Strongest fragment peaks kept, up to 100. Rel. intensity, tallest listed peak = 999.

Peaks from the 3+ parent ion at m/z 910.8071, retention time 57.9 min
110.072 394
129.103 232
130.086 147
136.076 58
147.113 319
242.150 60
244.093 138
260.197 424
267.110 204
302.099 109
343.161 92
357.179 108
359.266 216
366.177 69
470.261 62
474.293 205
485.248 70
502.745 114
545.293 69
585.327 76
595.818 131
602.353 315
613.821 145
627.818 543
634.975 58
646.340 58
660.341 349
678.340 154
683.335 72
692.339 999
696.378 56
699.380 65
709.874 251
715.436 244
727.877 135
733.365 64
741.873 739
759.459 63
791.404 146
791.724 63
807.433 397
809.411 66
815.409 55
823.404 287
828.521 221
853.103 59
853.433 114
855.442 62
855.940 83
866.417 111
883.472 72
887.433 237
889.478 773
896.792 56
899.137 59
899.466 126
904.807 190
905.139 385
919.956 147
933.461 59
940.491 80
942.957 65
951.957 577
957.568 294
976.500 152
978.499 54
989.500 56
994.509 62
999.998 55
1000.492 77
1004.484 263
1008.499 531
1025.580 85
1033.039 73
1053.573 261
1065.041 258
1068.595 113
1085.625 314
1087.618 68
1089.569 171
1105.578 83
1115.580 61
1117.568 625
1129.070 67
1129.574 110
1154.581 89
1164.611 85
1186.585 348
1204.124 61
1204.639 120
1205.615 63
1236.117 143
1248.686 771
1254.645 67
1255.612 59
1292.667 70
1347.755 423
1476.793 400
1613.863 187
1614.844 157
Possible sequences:
1) GVGRDTLSM(ox)AIHEVYQELIQDVLK	0.99
Modified residues: oxidation on M9; Chemical formula: C119H196N32O39S; Mass error: -2.3 ppm; Bonds covered: 16 of 23; Taxon: Homo sapiens
Fragment assignments: 147.113 is y1+ +K, 260.197 is y2+ +L, 359.266 is y3+ +V, 474.293 is y4+ +D, 602.353 is y5+ +Q, 715.436 is y6+ +I, 828.521 is y7+ +L, 957.568 is y8+ +E, 1085.625 is y9+ +Q, 1248.686 is y10+ +Y, 1347.755 is y11+ +V, 1476.793 is y12+ +E, 1613.863 is y13+ +H, 807.433 is y13++, 485.248 is b5+, 699.380 is b7+ +TL, 1004.484 is b10+ +SM(ox)A, 502.745 is b10++, 1117.568 is b11+ +I, 627.818 is b12++ +H, 692.339 is b13++ +E, 741.873 is b14++ +V, 823.404 is b15++ +Y, 887.433 is b16++ +Q, 951.957 is b17++ +E, 1008.499 is b18++ +L, 1065.041 is b19++ +I, 1129.070 is b20++ +Q, 1186.585 is b21++ +D, 1236.117 is b22++ +V, 1292.667 is b23++ +L, 130.086 is y1-NH3+, 585.327 is y5-NH3+, 1068.595 is y9-NH3+, 940.491 is b10-CH4SO+, 1053.573 is b11-CH4SO+, 683.335 is b13-H2O++, 733.365 is b14-NH3++, 942.957 is b17-H2O++, 129.103 is a2+, 1089.569 is a11+, 889.478 is precursor-CH4SO+++, 904.807 is precursor-H2O+++, 905.139 is precursor-NH3+++, 242.150 is internal IQ, 244.093 is internal QD, 267.110 is internal HE, 343.161 is internal QDV, 357.179 is internal IQD, 366.177 is internal HEV, 470.261 is internal LIQD, 110.072 is Imm-H, 136.076 is Imm-Y, 1129.574 is b20++ iso1

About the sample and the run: The specimen is from Homo sapiens. Digested with trypsin. Tandem mass spectra were obtained by HCD.